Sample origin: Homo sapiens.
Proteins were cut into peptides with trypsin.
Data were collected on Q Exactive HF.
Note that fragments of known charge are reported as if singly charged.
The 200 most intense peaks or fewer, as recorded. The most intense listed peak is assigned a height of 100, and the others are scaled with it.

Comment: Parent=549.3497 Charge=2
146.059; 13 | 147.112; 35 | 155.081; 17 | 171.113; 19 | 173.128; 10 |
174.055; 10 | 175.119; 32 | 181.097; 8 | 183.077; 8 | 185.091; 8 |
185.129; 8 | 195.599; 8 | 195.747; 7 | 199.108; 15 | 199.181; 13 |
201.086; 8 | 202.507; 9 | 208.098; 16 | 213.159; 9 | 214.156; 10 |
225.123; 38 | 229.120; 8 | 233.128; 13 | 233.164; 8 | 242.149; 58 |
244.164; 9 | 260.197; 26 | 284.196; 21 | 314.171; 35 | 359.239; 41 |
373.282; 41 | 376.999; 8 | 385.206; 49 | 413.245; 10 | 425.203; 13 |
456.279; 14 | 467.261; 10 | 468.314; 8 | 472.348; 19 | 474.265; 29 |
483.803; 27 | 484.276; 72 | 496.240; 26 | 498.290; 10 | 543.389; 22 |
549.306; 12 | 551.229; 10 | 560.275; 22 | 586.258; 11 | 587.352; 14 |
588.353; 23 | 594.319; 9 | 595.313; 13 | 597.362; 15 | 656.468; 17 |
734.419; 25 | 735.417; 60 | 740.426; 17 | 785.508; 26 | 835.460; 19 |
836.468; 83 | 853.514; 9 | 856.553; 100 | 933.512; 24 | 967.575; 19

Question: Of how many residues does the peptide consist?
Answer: It contains 10 residues.

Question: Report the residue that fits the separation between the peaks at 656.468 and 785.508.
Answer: A difference of 129.040 is observed; it matches glutamate (E), residue mass 129.043.

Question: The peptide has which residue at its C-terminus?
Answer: Lysine, i.e. K.

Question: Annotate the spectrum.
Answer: 147.11 (y1); 214.16 (a2); 225.12 (b2-NH3); 242.15 (b2); 260.20 (y2); 284.20 (internal LAV); 314.17 (internal AEL); 373.28 (y3); 385.21 (internal AELA); 425.20 (b4-NH3); 472.35 (y4); 483.80 (y9-H2O²⁺); 543.39 (y5); 656.47 (y6); 785.51 (y7); 856.55 (y8); 967.58 (y9-NH3)

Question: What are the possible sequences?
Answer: IQAELAVILK (very strong)

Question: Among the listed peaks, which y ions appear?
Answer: y1, y2, y3, y4, y5, y6, y7 and y8.

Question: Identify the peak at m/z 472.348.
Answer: The signal at m/z 472.348 corresponds to y4, namely the last 4 residues (VILK), charge 1+.

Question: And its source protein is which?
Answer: Nuclear mitotic apparatus protein 1 (NUMA1, Q14980), residues 123 to 132.